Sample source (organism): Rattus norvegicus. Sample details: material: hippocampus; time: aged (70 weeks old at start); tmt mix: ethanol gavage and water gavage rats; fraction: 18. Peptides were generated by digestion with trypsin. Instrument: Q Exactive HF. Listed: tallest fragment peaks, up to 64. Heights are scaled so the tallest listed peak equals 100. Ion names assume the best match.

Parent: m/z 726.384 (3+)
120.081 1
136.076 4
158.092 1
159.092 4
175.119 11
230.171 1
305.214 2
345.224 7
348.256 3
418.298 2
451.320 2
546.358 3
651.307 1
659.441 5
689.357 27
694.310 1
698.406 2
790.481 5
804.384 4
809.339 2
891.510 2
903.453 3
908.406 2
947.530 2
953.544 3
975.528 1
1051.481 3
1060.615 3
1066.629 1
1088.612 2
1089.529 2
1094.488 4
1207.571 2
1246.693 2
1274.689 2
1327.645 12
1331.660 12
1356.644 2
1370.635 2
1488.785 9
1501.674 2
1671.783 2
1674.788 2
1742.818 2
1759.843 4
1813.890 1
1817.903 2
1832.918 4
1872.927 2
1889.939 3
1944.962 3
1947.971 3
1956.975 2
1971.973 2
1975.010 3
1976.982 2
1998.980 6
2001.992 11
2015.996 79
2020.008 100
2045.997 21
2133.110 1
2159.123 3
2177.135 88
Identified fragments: nothing assigned
ID: unidentified
Measured neutral mass: 2176.130 Da